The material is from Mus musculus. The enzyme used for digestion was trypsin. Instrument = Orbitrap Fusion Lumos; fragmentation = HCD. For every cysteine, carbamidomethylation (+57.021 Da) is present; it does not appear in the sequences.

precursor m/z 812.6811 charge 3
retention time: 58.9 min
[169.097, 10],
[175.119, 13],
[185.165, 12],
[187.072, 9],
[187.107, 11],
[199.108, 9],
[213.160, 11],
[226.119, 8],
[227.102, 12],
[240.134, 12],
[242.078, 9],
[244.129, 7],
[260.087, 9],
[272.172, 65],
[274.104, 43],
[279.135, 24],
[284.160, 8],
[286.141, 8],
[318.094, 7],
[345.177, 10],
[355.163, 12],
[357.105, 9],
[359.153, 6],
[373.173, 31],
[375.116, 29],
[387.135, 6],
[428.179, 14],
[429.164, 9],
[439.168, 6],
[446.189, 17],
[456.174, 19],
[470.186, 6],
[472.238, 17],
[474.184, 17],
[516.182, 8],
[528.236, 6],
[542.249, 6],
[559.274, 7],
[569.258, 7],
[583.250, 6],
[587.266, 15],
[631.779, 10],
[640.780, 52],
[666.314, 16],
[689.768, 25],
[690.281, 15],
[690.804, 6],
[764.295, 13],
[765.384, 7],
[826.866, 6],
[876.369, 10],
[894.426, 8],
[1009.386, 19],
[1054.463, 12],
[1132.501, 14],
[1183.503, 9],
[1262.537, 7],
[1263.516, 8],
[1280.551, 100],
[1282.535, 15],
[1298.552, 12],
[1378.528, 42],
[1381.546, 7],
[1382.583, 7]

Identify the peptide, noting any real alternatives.
GSDDVLVSGEVPECEVGHMS(+79.97)PR
Certainty: 0.99
Also possible: none found

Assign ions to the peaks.
169.097 int VS-18
175.119 y1
185.165 int VL-28
187.072 int GE
187.107 int VS
199.108 int PE-28
213.160 int VL
226.119 int VSG-18
227.102 int PE
242.078 b3-18
244.129 int VSG
260.087 b3
272.172 y2
274.104 int SGE
286.141 int GEV
318.094 int SDD
357.105 b4-18
373.173 int VSGE
375.116 b4
387.135 int PEC
439.168 y3
446.189 a5
456.174 b5-18
472.238 y4-98
474.184 b5
559.274 a6
569.258 b6-18
587.266 b6
640.780 y11-98^2+
666.314 y6-98
689.768 y11^2+
764.295 y6
765.384 y7-98
826.866 y15-98^2+
894.426 y8-98
1054.463 y9-98
1183.503 y10-98
1280.551 y11-98
1378.528 y11

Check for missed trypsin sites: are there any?
No missed cleavages.

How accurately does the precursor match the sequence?
Expected m/z 812.6784; deviation +3.3 ppm.

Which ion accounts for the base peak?
At m/z 1280.551 the ion is y11-98, which denotes the last 11 residues (PECEVGHMSPR), charge 1+ after loss of phosphoric acid.